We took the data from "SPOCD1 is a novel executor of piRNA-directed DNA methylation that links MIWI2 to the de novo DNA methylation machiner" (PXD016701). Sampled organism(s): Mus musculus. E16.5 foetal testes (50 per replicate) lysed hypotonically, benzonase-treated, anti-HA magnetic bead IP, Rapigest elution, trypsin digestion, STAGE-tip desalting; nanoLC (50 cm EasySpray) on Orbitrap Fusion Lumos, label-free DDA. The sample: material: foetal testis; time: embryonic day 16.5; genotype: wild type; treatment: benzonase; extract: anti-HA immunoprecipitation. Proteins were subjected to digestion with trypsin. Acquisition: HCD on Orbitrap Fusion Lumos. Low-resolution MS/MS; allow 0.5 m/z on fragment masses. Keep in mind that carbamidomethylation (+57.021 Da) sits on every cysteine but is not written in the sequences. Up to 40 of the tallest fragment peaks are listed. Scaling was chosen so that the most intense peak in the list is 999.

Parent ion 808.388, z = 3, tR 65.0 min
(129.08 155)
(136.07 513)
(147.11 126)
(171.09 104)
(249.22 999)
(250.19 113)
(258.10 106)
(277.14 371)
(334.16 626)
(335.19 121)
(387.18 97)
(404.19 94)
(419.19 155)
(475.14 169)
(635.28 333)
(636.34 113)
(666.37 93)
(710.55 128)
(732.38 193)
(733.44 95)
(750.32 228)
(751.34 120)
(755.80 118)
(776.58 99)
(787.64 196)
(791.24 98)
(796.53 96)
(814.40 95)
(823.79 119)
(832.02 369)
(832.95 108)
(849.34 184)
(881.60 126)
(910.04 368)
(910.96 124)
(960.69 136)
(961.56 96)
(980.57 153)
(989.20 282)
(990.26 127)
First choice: LYGLGTGVAQKQNEDVDCAQEK (prob. 99%)
Matched intensity: 74%; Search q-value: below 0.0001
Labelled peaks:
249.22  a2
334.16  b3
136.07  imm. Y
277.14  b2
832.02  y14++
910.04  y16++
635.28  y5
989.20  y18++
750.32  y6
732.38  y12++ or y6-H2O
849.34  y7
475.14  y4
129.08  y1-H2O
960.69  y17++
147.11  y1
881.60  y15++
751.34  y6 13C
636.34  y5 13C
258.10  y2-H2O
387.18  y3-NH3
796.53  y13++
814.40  b9-H2O
404.19  y3